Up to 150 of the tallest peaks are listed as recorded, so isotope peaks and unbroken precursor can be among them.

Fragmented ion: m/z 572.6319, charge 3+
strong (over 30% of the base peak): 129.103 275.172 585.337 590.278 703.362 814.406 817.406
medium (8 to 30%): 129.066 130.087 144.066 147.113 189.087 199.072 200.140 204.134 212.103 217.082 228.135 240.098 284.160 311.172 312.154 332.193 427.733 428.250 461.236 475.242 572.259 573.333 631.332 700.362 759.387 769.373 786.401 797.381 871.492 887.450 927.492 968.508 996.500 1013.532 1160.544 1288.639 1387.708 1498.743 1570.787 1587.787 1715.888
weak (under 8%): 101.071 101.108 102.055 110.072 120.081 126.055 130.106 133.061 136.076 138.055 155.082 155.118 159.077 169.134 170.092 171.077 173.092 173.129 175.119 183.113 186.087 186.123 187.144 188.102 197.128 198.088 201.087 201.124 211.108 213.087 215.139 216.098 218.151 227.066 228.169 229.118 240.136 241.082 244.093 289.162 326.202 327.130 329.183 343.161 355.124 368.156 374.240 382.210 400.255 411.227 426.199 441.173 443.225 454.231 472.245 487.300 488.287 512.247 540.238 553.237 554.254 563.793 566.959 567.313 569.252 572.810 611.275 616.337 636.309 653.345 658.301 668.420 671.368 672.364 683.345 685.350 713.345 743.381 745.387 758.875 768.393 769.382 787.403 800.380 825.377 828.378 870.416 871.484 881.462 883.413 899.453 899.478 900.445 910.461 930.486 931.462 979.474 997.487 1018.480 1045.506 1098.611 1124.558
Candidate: KAEVKDDINIEEGGAK, 0.99
Modifications: none
Chemical formula: C72H122N20O28
Precursor error: +0.1 ppm
Matched intensity: 44%
Observed mass: 1714.874 Da
Stretches of unproven order: none
Assigned peaks: 101.11 [a1], 102.06 [Imm-E], 129.10 [y1-H2O], 130.09 [y1-NH3], 130.11 [y1-H2O isotope], 147.11 [y1], 183.11 [b2-NH3], 186.09 [int GGA], 200.14 [b2], 201.12 [y2-NH3], 218.15 [y2], 244.09 [int EGG], 275.17 [y3], 311.17 [b3-H2O], 312.15 [b3-NH3], 329.18 [b3], 332.19 [y4], 343.16 [int DIN], 400.26 [a4], 411.23 [b4-NH3], 428.25 [b4], 443.23 [y5-H2O], 461.24 [y5], 566.96 [parent-NH3+++], 590.28 [y6], 636.31 [y12-NH3++], 671.37 [b6], 685.35 [y7-H2O], 703.36 [y7], 758.88 [y14++], 768.39 [b7-H2O], 769.37 [b7-NH3], 786.40 [b7], 787.40 [b7 isotope], 800.38 [y8-NH3], 817.41 [y8], 871.49 [a8], 899.48 [b8], 930.49 [y9], 996.50 [b9-NH3], 1013.53 [b9], 1160.54 [y11], 1288.64 [y12], 1387.71 [y13], 1498.74 [b14], 1587.79 [y15], 1715.89 [parent]

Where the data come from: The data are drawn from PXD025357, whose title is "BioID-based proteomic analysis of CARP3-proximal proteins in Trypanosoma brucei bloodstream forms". organism=Trypanosoma brucei. The sample: material: cells; time: bloodstream form. The digesting enzyme was trypsin. These spectra were measured on Q Exactive. Fragments with a clear isotope pattern were recalculated as singly charged ions.